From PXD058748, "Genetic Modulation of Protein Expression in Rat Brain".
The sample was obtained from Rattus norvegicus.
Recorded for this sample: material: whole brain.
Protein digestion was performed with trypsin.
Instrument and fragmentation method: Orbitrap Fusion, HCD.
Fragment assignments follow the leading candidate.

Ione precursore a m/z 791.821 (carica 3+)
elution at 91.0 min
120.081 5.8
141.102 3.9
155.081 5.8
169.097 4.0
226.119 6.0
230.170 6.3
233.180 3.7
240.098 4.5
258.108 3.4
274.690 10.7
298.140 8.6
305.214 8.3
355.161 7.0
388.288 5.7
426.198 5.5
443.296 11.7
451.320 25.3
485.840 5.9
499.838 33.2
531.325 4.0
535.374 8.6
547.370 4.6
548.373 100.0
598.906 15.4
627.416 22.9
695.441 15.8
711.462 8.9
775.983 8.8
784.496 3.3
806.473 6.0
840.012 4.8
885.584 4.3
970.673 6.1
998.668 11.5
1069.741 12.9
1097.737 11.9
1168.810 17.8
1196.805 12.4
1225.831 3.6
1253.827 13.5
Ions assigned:
y1 +K(tmtpro) 451.320
y2 +P 548.373
y2(2+) 274.690
y3 +F 695.441
b5 885.584
b5(2+) 443.296
b6 +L 998.668
b6(2+) 499.838
b7 +V 1097.737
b8 +V 1196.805
b8(2+) 598.906
b9 +G 1253.827
b9(2+) 627.416
b11(2+) +PA 711.462
b12(2+) +E 775.983
b13(2+) +Q 840.012
y4-NH3 806.473
a6 970.673
a7 1069.741
a8 1168.810
a9 1225.831
int. PA-CO 141.102
int. GP 155.081
int. PA 169.097
int. GPA 226.119
int. EQ-H2O 240.098
int. EQ 258.108
int. PAE 298.140
int. GPAE 355.161
int. PAEQ 426.198
imm. F 120.081
tag ion 305.214
Sequence: (tmtpro)-RPTILLVVGPAEQFPK(tmtpro)
Match probability: 99%
Molecular formula: C99[13C]14H187N23[15N]4O27 | Monoisotopic mass: 2372.4441 Da | Intensity explained: 91% | Bonds covered: 10 of 15 | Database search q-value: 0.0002 | From protein: Solute carrier family 25 member 25 (Slc25a25, A0A8I6AFK8) | Position in protein: 58-73 | Protein's organism: Rattus norvegicus | Stretches of unproven order: R1-L5, P10-A11